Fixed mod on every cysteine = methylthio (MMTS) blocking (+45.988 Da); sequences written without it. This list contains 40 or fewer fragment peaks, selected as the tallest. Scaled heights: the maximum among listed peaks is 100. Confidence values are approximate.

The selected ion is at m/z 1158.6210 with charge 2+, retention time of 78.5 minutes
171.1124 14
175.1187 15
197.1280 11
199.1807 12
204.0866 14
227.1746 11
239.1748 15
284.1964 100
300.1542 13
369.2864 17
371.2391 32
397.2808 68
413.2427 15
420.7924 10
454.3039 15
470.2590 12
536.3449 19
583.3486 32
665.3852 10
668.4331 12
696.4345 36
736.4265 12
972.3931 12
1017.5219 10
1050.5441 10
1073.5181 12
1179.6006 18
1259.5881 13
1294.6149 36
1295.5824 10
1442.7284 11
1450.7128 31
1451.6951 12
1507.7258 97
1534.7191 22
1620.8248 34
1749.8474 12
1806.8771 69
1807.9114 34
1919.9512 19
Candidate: GIILIGEIGGVDEENAAEYLIK 99%
PTMs: none
Chemical formula: C104H170N24O35
Calculated monoisotopic mass: 2315.2260 Da
Error: +0.6 ppm
Intensity explained: 68%
Cleavages seen: 14 of 21
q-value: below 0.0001
Protein match: Succinate--CoA ligase [ADP/GDP-forming] subunit alpha, mitochondrial (LOC103506896, A0A1S3CX11)
Position in protein: 240-261
Organism: Diaphorina citri
Neutral mass: 2315.227 Da
Stretches of unproven order: G1-I2, G10-V11, E14-A16, Y19-K22
Interpreted peaks: 171.11 = b_2; 199.18 = int(II-CO); 227.17 = int(II); 284.20 = b_3; 300.15 = int(IGE); 369.29 = a_4; 397.28 = b_4; 536.34 = y_4; 665.39 = y_5; 668.43 = a_7; 696.43 = b_7; 736.43 = y_6; 1050.54 = y_9; 1179.60 = y_10; 1294.61 = y_11; 1450.71 = y_13; 1507.73 = y_14; 1620.82 = y_15; 1749.85 = y_16; 1806.88 = y_17; 1919.95 = y_18

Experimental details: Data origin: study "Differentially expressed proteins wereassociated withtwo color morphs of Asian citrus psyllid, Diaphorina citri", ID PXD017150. The sample material stems from Diaphorina citri. The protein sample was treated with trypsin for digestion. These spectra were measured on Q Exactive.